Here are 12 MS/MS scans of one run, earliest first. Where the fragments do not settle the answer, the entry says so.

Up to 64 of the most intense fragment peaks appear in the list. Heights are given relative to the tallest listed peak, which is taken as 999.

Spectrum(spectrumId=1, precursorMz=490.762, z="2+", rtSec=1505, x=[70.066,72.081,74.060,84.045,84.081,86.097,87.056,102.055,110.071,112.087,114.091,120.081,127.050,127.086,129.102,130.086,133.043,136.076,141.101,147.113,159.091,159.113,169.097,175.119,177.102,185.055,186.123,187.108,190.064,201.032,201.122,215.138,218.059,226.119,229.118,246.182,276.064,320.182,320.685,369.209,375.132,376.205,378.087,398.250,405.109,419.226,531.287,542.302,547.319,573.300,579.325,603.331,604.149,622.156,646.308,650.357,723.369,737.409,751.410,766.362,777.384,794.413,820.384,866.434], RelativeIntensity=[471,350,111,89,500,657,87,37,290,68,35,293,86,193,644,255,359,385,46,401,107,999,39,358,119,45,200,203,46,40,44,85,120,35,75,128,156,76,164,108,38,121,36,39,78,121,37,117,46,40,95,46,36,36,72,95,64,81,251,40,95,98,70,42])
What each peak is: 147.11 [y1], 419.23 [y4], 794.41 [y7], 187.11 [b2], 129.10 [y1-H2O], 130.09 [y1-NH3], 201.12 [y2-NH3], 573.30 [y5-NH3], 777.38 [y7-NH3], 169.10 [b2-H2O], 226.12 [b3-H2O], 159.11 [a2], 72.08 [V immonium], 84.08 [K-NH3 immonium], 87.06 [N immonium], 120.08 [F immonium]
First choice: SVGFK(+43.01)SNAK
Match confidence: unlikely

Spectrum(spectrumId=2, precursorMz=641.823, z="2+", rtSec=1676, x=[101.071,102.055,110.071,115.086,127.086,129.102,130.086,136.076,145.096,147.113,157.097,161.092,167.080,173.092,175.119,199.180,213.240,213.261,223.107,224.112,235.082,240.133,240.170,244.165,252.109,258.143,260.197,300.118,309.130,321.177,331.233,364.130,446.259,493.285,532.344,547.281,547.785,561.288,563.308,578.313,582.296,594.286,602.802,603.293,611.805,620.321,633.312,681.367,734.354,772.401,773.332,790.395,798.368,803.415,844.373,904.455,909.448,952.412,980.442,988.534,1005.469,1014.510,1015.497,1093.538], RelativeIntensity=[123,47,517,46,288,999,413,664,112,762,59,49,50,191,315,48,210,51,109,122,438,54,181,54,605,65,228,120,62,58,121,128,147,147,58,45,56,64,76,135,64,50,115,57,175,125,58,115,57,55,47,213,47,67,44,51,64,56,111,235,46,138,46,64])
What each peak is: 147.11 [y1], 260.20 [y2], 331.23 [y3], 446.26 [y4], 561.29 [y5], 803.42 [y7], 252.11 [b2], 309.13 [b3], 952.41 [b8], 129.10 [y1-H2O], 130.09 [y1-NH3], 1014.51 [y9-NH3], 235.08 [b2-NH3], 224.11 [a2], 633.31 [p-NH3 2+], 102.06 [E immonium], 110.07 [H immonium]
First choice: NHGK(+43.01)EIDDAIK
Match confidence: probable
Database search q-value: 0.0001

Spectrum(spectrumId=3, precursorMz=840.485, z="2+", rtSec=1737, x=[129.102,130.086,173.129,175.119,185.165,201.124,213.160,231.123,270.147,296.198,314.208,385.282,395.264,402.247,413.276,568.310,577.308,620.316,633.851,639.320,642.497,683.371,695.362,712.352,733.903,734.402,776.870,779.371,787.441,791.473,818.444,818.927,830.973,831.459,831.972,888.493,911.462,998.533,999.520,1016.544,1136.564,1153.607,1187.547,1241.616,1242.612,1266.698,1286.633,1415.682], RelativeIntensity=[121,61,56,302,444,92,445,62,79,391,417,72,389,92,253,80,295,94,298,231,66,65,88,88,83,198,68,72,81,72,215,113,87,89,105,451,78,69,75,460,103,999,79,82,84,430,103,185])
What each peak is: 175.12 [y1], 402.25 [y3], 787.44 [y6], 888.49 [y7], 1016.54 [y8], 1153.61 [y9], 577.31 [y9 2+], 1266.70 [y10], 633.85 [y10 2+], 733.90 [y12 2+], 213.16 [b2], 314.21 [b3], 413.28 [b4], 791.47 [b7], 998.53 [y8-H2O], 999.52 [y8-NH3], 1136.56 [y9-NH3], 568.31 [y9-H2O 2+], 296.20 [b3-H2O], 395.26 [b4-H2O], 185.17 [a2], 385.28 [a4], 830.97 [p-H2O 2+], 831.46 [p-NH3 2+], 173.13 [internal TV-CO], 201.12 [internal TV], 734.40 [y12 2+ isotope]
First choice: VLTVIHQTQKENLR picked at isotope +1
Match confidence: confident
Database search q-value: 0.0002

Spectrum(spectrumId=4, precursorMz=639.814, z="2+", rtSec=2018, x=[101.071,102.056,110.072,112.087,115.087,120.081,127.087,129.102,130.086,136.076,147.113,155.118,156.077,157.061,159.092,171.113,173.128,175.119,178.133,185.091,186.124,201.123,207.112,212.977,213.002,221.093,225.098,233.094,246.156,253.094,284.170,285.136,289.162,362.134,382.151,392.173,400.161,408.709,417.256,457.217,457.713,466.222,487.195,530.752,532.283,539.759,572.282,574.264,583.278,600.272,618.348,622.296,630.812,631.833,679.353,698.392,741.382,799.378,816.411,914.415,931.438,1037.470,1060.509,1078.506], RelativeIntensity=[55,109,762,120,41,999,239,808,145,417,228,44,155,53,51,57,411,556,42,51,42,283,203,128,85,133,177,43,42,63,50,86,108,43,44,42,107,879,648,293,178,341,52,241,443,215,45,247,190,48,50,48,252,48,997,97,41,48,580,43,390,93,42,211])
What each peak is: 175.12 [y1], 289.16 [y2], 417.26 [y3], 532.28 [y4], 679.35 [y5], 816.41 [y6], 408.71 [y6 2+], 931.44 [y7], 466.22 [y7 2+], 1078.51 [y8], 539.76 [y8 2+], 583.28 [y9 2+], 201.12 [b2], 600.27 [b5], 799.38 [y6-NH3], 914.42 [y7-NH3], 457.22 [y7-H2O 2+], 457.71 [y7-NH3 2+], 530.75 [y8-H2O 2+], 574.26 [y9-H2O 2+], 173.13 [a2], 572.28 [a5], 630.81 [p-H2O 2+], 225.10 [internal N(+0.98)H-CO], 253.09 [internal N(+0.98)H], 285.14 [internal HF], 400.16 [internal FN(+0.98)H], 487.20 [internal SFN(+0.98)H], 110.07 [H immonium], 112.09 [R-NH3 immonium], 120.08 [F immonium]
First choice: LSFN(+0.98)HFDKNR
Match confidence: confident
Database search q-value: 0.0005

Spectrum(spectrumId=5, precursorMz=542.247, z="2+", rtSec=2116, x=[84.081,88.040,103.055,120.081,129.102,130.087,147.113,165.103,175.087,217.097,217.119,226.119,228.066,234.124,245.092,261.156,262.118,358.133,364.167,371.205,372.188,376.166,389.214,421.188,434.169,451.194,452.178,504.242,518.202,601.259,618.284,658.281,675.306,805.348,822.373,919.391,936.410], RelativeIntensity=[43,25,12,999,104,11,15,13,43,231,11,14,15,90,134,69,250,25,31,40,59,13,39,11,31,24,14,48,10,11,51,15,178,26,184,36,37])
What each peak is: 147.11 [y1], 261.16 [y2], 389.21 [y3], 504.24 [y4], 618.28 [y5], 675.31 [y6], 822.37 [y7], 936.41 [y8], 262.12 [b2], 129.10 [y1-H2O], 130.09 [y1-NH3], 371.21 [y3-H2O], 372.19 [y3-NH3], 601.26 [y5-NH3], 658.28 [y6-NH3], 805.35 [y7-NH3], 919.39 [y8-NH3], 245.09 [b2-NH3], 234.12 [a2], 358.13 [internal NDQ], 434.17 [internal FGND], 84.08 [K-NH3 immonium], 88.04 [D immonium], 120.08 [F immonium]
First choice: FNFGNDQNK
Match confidence: likely

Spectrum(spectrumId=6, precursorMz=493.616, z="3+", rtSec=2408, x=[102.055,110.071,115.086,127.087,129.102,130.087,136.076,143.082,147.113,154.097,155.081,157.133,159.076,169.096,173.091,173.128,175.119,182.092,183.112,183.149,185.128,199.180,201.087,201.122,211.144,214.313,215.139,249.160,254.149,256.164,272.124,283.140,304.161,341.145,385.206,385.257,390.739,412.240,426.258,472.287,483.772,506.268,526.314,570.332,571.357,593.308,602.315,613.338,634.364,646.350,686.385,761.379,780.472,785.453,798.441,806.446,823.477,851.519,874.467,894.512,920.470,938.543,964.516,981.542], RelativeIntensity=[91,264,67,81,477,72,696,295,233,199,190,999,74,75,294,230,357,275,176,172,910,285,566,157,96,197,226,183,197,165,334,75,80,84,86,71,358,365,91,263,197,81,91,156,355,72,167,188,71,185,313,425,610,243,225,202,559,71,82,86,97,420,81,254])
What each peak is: 147.11 [y1], 526.31 [y4], 613.34 [y5], 823.48 [y7], 412.24 [y7 2+], 894.51 [y8], 981.54 [y9], 185.13 [b2], 256.16 [b3], 385.21 [b4], 129.10 [y1-H2O], 130.09 [y1-NH3], 806.45 [y7-NH3], 964.52 [y9-NH3], 157.13 [a2], 272.12 [internal AAE], 506.27 [internal PLSHA], 102.06 [E immonium], 110.07 [H immonium]
First choice: IAAEISAPLSHAK(+43.01)K
Match confidence: probable
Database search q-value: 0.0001

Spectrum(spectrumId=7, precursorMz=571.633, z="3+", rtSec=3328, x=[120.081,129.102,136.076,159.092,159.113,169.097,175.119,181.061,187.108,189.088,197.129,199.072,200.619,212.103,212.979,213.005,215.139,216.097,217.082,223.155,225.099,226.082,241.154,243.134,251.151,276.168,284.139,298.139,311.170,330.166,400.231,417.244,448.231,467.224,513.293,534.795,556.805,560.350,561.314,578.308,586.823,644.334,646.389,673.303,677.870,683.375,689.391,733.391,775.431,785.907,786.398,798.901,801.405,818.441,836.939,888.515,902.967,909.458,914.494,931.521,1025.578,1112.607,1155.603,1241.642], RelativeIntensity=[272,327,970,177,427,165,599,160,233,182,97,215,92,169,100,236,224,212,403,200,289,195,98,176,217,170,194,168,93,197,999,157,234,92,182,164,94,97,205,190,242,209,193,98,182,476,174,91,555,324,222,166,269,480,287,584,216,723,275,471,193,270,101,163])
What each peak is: 175.12 [y1], 276.17 [y2], 646.39 [y5], 775.43 [y6], 888.52 [y7], 1025.58 [y8], 513.29 [y8 2+], 1112.61 [y9], 556.81 [y9 2+], 1241.64 [y10], 677.87 [y11 2+], 785.91 [y13 2+], 733.39 [y12-H2O 2+], 212.10 [b2-H2O], 330.17 [internal SEL], 467.22 [internal LESH]
First choice: (+43.01)-VSELESHIEELKTR
Match confidence: possible
Also possible: VSELESHIEELK(+43.01)TR (possible)

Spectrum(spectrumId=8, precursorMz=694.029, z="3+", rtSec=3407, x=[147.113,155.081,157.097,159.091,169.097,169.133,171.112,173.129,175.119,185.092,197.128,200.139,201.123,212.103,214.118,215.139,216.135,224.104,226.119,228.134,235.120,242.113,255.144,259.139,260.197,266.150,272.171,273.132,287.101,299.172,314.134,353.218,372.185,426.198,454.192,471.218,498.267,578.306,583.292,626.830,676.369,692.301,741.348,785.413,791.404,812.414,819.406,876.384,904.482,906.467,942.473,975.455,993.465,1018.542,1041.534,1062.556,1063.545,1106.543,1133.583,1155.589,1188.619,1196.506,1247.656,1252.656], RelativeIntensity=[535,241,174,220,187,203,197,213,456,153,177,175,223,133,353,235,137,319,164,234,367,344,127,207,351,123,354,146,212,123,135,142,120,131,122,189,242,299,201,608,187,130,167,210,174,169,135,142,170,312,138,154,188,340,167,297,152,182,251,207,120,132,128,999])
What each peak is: 147.11 [y1], 906.47 [y8], 1062.56 [y10], 1133.58 [y11], 812.41 [y15 2+], 155.08 [b2-H2O], 242.11 [b3-H2O], 1155.59 [b12-H2O]
First choice: ATSPVTFELAGVSTNEATRK picked at isotope +1
Match confidence: likely

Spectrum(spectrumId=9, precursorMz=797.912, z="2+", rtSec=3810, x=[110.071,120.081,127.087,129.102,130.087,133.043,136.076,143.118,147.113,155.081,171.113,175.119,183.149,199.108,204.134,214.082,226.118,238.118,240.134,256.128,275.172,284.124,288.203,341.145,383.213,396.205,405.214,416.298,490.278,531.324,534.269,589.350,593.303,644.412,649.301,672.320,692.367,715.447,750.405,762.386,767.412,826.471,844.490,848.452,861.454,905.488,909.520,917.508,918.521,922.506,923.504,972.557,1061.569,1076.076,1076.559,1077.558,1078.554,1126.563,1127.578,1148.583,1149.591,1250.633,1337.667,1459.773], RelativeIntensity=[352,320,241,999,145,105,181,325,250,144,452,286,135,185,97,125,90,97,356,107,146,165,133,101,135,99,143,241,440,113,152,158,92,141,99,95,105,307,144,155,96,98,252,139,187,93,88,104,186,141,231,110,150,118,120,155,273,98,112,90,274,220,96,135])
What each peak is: 147.11 [y1], 204.13 [y2], 534.27 [y5], 649.30 [y6], 762.39 [y7], 861.45 [y8], 1337.67 [y12], 405.21 [b3], 1061.57 [b9], 129.10 [y1-H2O], 130.09 [y1-NH3], 240.13 [b2-H2O], 120.08 [F immonium]
First choice: EKFESLVLDC(+71.04)VGGK
Match confidence: likely

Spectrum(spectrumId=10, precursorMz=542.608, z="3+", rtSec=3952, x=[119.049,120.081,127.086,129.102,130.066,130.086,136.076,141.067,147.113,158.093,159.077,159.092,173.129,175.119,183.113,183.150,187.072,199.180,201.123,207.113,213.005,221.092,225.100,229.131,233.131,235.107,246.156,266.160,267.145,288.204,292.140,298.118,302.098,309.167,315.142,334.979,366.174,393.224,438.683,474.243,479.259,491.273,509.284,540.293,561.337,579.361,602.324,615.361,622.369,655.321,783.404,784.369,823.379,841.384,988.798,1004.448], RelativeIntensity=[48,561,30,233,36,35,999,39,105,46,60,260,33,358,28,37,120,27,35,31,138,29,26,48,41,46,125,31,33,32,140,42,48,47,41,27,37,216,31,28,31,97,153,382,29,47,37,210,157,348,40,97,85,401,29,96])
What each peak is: 175.12 [y1], 246.16 [y2], 393.22 [y3], 540.29 [y4], 655.32 [y5], 784.37 [y6], 841.38 [y7], 1004.45 [y8], 309.17 [b2], 509.28 [b4], 622.37 [b5], 158.09 [y1-NH3], 229.13 [y2-NH3], 823.38 [y7-H2O], 292.14 [b2-NH3], 491.27 [b4-H2O], 159.08 [internal GE-CO], 173.13 [internal SL-CO], 183.11 [internal SL-H2O], 187.07 [internal GE], 201.12 [internal SL], 221.09 [internal YG], 225.10 [internal HS], 302.10 [internal GED], 120.08 [F immonium], 136.08 [Y immonium]
First choice: K(+43.01)HSLLYGEDFFAR
Match confidence: likely
Also possible: (+43.01)-KHSLLYGEDFFAR (unlikely)

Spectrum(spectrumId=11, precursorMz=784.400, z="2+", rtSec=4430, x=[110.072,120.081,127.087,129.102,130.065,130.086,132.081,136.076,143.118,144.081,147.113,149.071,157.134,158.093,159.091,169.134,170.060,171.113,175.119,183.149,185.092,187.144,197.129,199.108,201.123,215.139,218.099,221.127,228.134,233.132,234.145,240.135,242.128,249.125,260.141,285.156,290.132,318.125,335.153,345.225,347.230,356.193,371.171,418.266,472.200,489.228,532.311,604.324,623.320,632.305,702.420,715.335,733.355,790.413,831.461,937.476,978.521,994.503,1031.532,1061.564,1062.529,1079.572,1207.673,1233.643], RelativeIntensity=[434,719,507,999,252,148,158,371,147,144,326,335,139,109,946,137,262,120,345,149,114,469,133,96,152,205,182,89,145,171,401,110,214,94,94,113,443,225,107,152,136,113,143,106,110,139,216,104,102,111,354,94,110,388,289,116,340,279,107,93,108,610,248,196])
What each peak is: 147.11 [y1], 234.15 [y2], 347.23 [y3], 418.27 [y4], 532.31 [y5], 702.42 [y7], 831.46 [y8], 978.52 [y9], 1079.57 [y10], 318.13 [b2], 489.23 [b3], 129.10 [y1-H2O], 130.09 [y1-NH3], 1061.56 [y10-H2O], 1062.53 [y10-NH3], 1233.64 [y11-NH3], 472.20 [b3-NH3], 290.13 [a2], 285.16 [internal GLN], 356.19 [internal GLNA], 120.08 [F immonium], 159.09 [W immonium]
First choice: WMK(+43.01)TFEGLNAISK
Match confidence: probable
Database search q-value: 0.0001

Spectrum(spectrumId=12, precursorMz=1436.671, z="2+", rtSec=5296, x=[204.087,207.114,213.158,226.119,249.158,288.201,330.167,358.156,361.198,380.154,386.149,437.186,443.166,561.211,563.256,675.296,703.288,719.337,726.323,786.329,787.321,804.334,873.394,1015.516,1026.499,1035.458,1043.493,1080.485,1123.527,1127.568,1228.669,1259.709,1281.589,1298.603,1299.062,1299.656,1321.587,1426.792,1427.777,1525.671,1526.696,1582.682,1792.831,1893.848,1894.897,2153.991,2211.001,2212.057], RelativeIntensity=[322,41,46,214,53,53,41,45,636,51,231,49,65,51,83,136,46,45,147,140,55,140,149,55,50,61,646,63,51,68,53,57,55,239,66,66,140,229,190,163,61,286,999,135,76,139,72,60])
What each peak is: 361.20 [y2], 563.26 [y4], 726.32 [y5], 873.39 [y6], 1043.49 [y8], 1321.59 [y10], 1525.67 [y12], 1582.68 [y13], 1792.83 [y15], 1893.85 [y16], 2153.99 [y18], 2211.00 [y19], 1298.60 [y22 2+], 1080.49 [b9], 249.16 [a2], 226.12 [internal PQ], 386.15 [internal PQC(+57.02)], 703.29 [internal PQC(+57.02)GPY]
First choice: LYPQC(+57.02)GPYTPLGGFYDGLFYSDWR
Match confidence: probable
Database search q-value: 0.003

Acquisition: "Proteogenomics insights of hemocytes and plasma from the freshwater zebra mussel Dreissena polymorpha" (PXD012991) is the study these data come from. Taxonomy: Dreissena polymorpha. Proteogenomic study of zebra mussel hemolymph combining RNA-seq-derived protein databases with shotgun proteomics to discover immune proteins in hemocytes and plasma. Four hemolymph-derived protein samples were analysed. Proteolysis was carried out with trypsin. Instrument for these spectra: Q Exactive.